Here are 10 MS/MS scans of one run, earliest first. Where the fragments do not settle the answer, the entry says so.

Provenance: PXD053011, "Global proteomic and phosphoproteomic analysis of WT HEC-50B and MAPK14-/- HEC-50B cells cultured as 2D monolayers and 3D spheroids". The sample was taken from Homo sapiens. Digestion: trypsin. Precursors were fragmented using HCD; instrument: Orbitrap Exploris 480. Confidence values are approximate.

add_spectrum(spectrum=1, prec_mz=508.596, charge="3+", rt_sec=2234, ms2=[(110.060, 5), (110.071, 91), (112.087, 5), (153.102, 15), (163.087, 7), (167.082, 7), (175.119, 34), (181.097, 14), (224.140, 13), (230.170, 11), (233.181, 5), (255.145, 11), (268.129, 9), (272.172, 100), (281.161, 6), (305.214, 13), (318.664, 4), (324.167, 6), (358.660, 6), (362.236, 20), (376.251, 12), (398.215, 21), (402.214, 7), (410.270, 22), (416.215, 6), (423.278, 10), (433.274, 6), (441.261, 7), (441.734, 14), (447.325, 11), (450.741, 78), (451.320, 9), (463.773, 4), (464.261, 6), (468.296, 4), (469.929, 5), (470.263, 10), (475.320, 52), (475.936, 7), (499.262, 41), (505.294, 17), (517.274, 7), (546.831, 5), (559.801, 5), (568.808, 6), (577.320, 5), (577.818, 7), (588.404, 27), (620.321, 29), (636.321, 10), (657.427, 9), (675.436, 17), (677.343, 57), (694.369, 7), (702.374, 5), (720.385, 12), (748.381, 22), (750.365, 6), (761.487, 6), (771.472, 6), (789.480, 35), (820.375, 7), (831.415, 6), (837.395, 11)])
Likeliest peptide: [TMTpro]-GLLSNHTGS[Phospho]PR isolated at M+1
Conf.: 0.98
Lower-ranked matches: none
Chemical formula: C55[13C]7H105N18[15N]2O22P
Monoisotopic mass: 1521.7625 Da
Species: Homo sapiens
Peak assignments:
110.07 → imm. H
112.09 → imm. R-17
175.12 → y1
255.15 → y2-17
272.17 → y2
305.21 → whole tag
318.66 → y6-98^2+
362.24 → b1
398.22 → y4-98
447.33 → a2
463.77 → b6^2+
475.32 → b2
499.26 → y5-98
505.29 → b7-18^2+
577.32 → b9-98^2+
577.82 → b9-98^2+ iso1
588.40 → b3
636.32 → y6-98
657.43 → b4-18
675.44 → b4
750.37 → y7-98
761.49 → a5
771.47 → b5-18
789.48 → b5
837.40 → y8-98

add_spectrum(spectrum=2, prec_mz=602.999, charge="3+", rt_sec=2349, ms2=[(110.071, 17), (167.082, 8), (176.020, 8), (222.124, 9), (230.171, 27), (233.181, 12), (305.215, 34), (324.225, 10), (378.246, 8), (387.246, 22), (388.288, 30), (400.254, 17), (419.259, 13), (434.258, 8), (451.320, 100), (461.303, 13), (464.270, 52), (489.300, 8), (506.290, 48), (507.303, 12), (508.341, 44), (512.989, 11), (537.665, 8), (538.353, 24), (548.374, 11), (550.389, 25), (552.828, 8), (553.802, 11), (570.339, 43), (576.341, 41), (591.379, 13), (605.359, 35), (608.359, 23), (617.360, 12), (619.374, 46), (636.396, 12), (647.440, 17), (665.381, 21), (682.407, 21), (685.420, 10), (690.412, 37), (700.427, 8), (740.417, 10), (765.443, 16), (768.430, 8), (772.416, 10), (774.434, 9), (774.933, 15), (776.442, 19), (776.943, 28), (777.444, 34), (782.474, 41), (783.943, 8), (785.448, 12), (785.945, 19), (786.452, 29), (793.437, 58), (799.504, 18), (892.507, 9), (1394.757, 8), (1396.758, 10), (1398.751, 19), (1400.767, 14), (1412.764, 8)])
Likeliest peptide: [TMTpro]-TTTGQVTS[Phospho]PVK[TMTpro]
Conf.: 0.80
Lower-ranked matches: [TMTpro]-TTTGQVT[Phospho]SPVK[TMTpro] (confidence 0.15)
The peaks do not settle the modification site.
Species: Homo sapiens
Peak assignments under the best match:
305.22 → whole tag
324.23 → y3^2+
451.32 → y1
489.30 → b2-18
550.39 → y2
570.34 → prec-98^3+
608.36 → b3
647.44 → y3
665.38 → b4
765.44 → a5
793.44 → b5
892.51 → b6

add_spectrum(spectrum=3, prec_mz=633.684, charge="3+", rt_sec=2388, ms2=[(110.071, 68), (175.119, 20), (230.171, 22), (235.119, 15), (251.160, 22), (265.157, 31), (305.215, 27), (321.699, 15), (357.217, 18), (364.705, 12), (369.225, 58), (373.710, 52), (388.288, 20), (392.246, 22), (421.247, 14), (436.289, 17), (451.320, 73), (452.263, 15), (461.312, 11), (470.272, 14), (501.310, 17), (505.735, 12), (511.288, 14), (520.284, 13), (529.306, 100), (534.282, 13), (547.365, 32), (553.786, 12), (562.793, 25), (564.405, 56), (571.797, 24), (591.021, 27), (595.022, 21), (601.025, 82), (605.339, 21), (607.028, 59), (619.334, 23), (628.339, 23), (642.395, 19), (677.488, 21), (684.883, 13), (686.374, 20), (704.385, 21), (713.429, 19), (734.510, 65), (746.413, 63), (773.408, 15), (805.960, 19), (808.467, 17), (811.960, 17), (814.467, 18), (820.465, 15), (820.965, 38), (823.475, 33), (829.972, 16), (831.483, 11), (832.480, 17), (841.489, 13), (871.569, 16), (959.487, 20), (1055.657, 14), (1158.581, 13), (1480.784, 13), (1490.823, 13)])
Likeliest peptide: [TMTpro]-RESS[Phospho]PSHGLLK[TMTpro]
Conf.: 0.95
Lower-ranked matches: none
Chemical formula: C67[13C]14H138N19[15N]4O26P
Monoisotopic mass: 1898.0272 Da
Species: Homo sapiens
Peak assignments:
110.07 → imm. H
305.22 → whole tag
373.71 → b4-98^2+
436.29 → y5^2+
451.32 → y1
461.31 → b1
505.74 → b6-18^2+
534.28 → b7-98^2+
562.79 → b8-98^2+
564.41 → y2
601.03 → prec-98^3+
605.34 → int(PSHGLL)
619.33 → b9-98^2+
677.49 → y3
734.51 → y4
746.41 → b4-98
871.57 → y5
1055.66 → y7

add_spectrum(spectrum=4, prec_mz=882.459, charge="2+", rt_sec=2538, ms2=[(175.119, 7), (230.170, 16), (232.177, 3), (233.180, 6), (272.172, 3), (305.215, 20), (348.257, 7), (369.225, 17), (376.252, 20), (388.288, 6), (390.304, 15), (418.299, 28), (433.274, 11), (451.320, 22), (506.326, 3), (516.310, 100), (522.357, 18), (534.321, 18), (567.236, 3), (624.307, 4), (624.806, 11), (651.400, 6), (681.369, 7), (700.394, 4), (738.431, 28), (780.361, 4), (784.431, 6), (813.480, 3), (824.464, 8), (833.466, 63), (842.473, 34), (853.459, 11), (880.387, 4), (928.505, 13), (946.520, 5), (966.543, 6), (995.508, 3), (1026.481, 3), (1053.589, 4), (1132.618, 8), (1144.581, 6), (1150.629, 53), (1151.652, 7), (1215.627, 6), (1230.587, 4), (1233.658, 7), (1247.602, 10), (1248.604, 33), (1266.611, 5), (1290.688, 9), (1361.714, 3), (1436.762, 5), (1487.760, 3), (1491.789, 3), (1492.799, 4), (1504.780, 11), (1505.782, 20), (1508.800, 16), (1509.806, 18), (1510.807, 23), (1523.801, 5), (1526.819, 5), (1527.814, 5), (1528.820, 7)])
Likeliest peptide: [TMTpro]-AGT[Phospho]PSLDSEAK[TMTpro]
Conf.: 0.80
Lower-ranked matches: [TMTpro]-AGTPS[Phospho]LDSEAK[TMTpro] (confidence 0.20)
The peaks do not settle the modification site.
Species: Homo sapiens
Peak assignments under the best match:
305.22 → whole tag
348.26 → a1
376.25 → b1
433.27 → b2
451.32 → y1
516.31 → b3-98
522.36 → y2
651.40 → y3
700.39 → b5-98
738.43 → y4
780.36 → b5-18
813.48 → b6-98
833.47 → prec-98^2+
853.46 → y5
928.51 → b7-98
966.54 → y6
1026.48 → b7
1132.62 → y8-18
1144.58 → b9-98
1150.63 → y8
1215.63 → b10-98
1233.66 → y9-98
1290.69 → y10-98

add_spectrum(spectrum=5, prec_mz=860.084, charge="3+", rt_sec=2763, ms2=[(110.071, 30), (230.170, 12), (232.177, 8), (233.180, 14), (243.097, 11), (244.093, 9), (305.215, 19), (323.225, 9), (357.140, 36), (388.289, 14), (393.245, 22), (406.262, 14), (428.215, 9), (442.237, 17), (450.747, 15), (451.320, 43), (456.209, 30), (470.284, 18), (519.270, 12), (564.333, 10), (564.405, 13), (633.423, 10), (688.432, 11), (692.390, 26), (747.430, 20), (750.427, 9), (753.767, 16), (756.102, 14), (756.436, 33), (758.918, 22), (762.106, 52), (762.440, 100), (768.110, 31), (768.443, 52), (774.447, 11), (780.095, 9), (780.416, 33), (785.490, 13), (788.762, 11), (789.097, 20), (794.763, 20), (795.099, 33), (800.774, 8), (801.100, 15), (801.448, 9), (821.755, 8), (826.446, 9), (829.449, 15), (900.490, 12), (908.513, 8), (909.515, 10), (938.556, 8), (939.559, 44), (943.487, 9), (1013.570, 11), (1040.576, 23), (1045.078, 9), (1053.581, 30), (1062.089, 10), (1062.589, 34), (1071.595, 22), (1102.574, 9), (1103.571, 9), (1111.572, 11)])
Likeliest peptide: [TMTpro]-TSAQHALTSVS[Phospho]RGS[Phospho]S[Phospho]LK[TMTpro]
Conf.: 0.30
Lower-ranked matches: [TMTpro]-TSAQHALTS[Phospho]VSRGS[Phospho]S[Phospho]LK[TMTpro] (confidence 0.20); [TMTpro]-TSAQHALTS[Phospho]VS[Phospho]RGSS[Phospho]LK[TMTpro] (confidence 0.15); [TMTpro]-TSAQHALT[Phospho]SVS[Phospho]RGSS[Phospho]LK[TMTpro] (confidence 0.10)
The peaks do not settle the modification site.
Peak assignments under the best match:
110.07 → imm. H
305.22 → whole tag
406.26 → b1
442.24 → b6-17^2+
450.75 → b6^2+
451.32 → y1
564.33 → b3
564.41 → y2
633.42 → y3-98
692.39 → b4
829.45 → b5
900.49 → b6
1013.57 → b7

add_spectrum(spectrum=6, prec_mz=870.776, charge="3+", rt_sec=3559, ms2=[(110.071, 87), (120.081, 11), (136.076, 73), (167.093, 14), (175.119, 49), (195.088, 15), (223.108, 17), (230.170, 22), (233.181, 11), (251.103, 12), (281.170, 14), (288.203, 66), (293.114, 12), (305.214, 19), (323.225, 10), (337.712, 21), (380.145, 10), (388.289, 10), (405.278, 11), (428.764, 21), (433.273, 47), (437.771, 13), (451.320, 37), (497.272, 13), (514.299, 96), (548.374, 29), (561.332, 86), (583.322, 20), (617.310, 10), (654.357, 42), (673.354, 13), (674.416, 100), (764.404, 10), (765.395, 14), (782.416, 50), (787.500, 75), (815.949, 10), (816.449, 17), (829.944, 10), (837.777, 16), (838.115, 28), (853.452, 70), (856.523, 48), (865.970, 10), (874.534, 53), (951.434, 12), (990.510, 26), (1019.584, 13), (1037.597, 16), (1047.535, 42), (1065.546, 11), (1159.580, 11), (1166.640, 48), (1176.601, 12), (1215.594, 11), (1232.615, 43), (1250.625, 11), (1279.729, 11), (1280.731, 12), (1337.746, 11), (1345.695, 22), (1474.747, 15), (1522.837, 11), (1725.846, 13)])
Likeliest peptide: [TMTpro]-QQLLSYELGQGHAQAS[Phospho]PEIR isolated at M+1
Conf.: 0.99
Lower-ranked matches: none
Chemical formula: C104[13C]7H179N30[15N]2O38P
Monoisotopic mass: 2608.2971 Da
Species: Homo sapiens
Peak assignments:
110.07 → imm. H
136.08 → imm. Y
167.09 → int(GH-28)
175.12 → y1
195.09 → int(GH)
223.11 → int(SY-28)
251.10 → int(SY)
288.20 → y2
293.11 → int(YE)
305.21 → whole tag
380.15 → int(SYE)
405.28 → a1
433.27 → b1
497.27 → y4-17
514.30 → y4
561.33 → b2
583.32 → y5-98
654.36 → y6-98
673.35 → y13-98^2+
674.42 → b3
782.42 → y7-98
787.50 → b4
829.94 → b12^2+
837.78 → prec-98^3+
838.12 → prec-98^3+ iso1
853.45 → y8-98
856.52 → b5-18
874.53 → b5
951.43 → y8
990.51 → y9-98
1019.58 → b6-18
1037.60 → b6
1047.54 → y10-98
1166.64 → b7
1232.62 → y12-98
1279.73 → b8
1280.73 → b8 iso1
1345.70 → y13-98
1474.75 → y14-98

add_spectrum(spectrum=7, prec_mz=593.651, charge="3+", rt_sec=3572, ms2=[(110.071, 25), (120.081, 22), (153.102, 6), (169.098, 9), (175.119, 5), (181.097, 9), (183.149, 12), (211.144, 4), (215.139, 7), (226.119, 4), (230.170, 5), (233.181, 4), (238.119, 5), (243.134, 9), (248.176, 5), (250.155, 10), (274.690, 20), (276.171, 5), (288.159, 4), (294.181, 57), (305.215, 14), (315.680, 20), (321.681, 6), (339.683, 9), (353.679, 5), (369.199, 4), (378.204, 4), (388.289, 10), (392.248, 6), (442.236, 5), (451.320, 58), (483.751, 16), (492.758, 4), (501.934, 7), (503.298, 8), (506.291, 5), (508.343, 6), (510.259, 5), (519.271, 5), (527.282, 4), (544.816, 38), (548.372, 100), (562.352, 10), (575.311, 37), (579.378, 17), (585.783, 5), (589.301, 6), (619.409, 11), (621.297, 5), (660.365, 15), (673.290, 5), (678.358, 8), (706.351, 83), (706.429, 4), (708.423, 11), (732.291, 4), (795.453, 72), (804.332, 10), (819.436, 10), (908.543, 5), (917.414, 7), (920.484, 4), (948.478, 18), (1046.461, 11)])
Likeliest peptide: [TMTpro]-SNS[Phospho]MLELAPK[TMTpro] isolated at M+1
Conf.: 0.99
Lower-ranked matches: none
Chemical formula: C62[13C]14H131N14[15N]4O25PS
Monoisotopic mass: 1776.9342 Da
Species: Homo sapiens
Peak assignments:
169.10 → int(AP)
215.14 → int(LE-28)
243.13 → int(LE)
274.69 → y2^2+
305.22 → whole tag
392.25 → b1
451.32 → y1
506.29 → b2
544.82 → y7-17^2+
548.37 → y2
575.31 → b3-98
619.41 → y3
673.29 → b3
706.35 → b4-98
804.33 → b4
819.44 → b5-98
917.41 → b5
948.48 → b6-98
1046.46 → b6

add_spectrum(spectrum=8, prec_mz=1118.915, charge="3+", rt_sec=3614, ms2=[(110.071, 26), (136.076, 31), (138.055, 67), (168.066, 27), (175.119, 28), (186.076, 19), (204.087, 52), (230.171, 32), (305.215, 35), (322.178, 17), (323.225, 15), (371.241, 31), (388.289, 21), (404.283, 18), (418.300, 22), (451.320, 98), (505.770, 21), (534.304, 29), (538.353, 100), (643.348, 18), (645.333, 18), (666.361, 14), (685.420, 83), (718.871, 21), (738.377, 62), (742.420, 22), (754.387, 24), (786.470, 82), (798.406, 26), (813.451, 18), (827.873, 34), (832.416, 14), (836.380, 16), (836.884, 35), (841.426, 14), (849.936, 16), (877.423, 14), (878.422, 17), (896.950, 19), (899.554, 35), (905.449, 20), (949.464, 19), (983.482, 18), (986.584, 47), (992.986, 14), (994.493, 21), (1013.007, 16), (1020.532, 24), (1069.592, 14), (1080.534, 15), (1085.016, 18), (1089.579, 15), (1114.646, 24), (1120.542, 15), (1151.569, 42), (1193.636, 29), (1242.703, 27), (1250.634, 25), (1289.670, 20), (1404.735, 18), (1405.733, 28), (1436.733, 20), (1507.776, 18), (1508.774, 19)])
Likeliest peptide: [TMTpro]-LQREEEEAFASSQSSQGAQSLTFSK[TMTpro] isolated at M+1
Conf.: 0.99
Lower-ranked matches: none
Chemical formula: C131[13C]14H231N35[15N]4O51
Monoisotopic mass: 3352.7032 Da
Species: Homo sapiens
Peak assignments:
305.22 → whole tag
418.30 → b1
451.32 → y1
538.35 → y2
645.33 → b8^2+
685.42 → y3
718.87 → b9^2+
754.39 → b10^2+
786.47 → y4
832.42 → b12-18^2+
841.43 → b12^2+
896.95 → b13-17^2+
899.55 → y5
905.45 → b13^2+
983.48 → b15-18^2+
986.58 → y6
1085.02 → b17^2+
1089.58 → b6
1114.65 → y7
1120.54 → b18^2+
1242.70 → y9
1289.67 → b8
1436.73 → b9
1507.78 → b10
1508.77 → b10 iso1

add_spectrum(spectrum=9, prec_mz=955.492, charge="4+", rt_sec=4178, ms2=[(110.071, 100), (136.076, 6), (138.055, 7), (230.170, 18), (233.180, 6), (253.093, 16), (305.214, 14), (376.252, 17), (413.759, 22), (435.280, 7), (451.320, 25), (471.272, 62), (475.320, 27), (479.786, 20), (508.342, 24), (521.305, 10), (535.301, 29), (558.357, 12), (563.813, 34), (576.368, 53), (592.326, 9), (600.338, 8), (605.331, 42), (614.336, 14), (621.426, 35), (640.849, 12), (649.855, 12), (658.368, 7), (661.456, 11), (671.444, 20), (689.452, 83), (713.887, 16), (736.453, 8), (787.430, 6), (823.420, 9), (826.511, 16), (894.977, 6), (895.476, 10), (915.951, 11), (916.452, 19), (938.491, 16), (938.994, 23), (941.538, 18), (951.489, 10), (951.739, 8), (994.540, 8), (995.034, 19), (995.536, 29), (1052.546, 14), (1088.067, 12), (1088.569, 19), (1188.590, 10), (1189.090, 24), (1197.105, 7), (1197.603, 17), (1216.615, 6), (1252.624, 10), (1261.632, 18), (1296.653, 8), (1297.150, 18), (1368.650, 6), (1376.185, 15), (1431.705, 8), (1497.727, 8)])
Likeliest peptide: [TMTpro]-AVTLHDQGTAQW[Dioxidation]ADLSSQFYLREEDIGK[TMTpro]
Conf.: 0.90
Lower-ranked matches: none
Chemical formula: C156[13C]14H262N40[15N]4O55
Monoisotopic mass: 3817.9408 Da
Species: Homo sapiens
Peak assignments:
110.07 → imm. H
136.08 → imm. Y
253.09 → int(HD)
305.21 → whole tag
376.25 → b1
413.76 → b5^2+
451.32 → y1
471.27 → b6^2+
475.32 → b2
508.34 → y2
535.30 → b7^2+
558.36 → b3-18
563.81 → b8^2+
576.37 → b3
605.33 → b9-18^2+
614.34 → b9^2+
621.43 → y3
640.85 → b10-18^2+
649.86 → b10^2+
661.46 → a4
671.44 → b4-18
689.45 → b4
713.89 → b11^2+
736.45 → y4
787.43 → y10^2+
826.51 → b5
894.98 → y12^2+
895.48 → y12^2+ iso1
915.95 → b14^2+
916.45 → b14^2+ iso1
938.49 → y13^2+
938.99 → y13^2+ iso1
941.54 → b6
994.54 → y6
995.03 → y14^2+
995.54 → y14^2+ iso1
1052.55 → y15^2+
1088.07 → y16^2+
1088.57 → y16^2+ iso1
1252.62 → y18-17^2+
1296.65 → y19^2+
1297.15 → y19^2+ iso1

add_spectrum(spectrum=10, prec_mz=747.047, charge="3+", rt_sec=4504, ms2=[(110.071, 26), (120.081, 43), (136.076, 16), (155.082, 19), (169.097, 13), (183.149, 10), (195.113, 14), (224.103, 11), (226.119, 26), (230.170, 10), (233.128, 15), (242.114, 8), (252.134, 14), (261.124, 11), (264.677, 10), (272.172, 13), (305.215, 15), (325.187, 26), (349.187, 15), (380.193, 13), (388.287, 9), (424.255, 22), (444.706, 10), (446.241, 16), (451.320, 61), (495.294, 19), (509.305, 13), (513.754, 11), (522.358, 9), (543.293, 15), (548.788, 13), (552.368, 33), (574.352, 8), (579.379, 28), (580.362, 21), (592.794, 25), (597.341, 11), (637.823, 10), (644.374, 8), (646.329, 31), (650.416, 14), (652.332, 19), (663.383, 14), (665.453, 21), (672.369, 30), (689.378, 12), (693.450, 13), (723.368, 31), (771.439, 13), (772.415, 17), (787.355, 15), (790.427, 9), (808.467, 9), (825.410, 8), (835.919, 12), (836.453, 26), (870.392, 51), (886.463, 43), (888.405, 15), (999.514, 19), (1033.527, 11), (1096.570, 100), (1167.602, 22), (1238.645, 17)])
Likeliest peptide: [TMTpro]-SS[Phospho]LDTLAAPYLAGHWPR
Conf.: 0.65
Lower-ranked matches: [TMTpro]-S[Phospho]SLDTLAAPYLAGHWPR (confidence 0.30)
The peaks do not settle the modification site.
Species: Homo sapiens
Peak assignments under the best match:
110.07 → imm. H
136.08 → imm. Y
272.17 → y2
305.22 → whole tag
548.79 → y9^2+
574.35 → b3-98
652.33 → y5
689.38 → b4-98
723.37 → y6
787.36 → b4
790.43 → b5-98
836.45 → y7
870.39 → b5-18
888.41 → b5
999.51 → y8
1096.57 → y9
1167.60 → y10
1238.65 → y11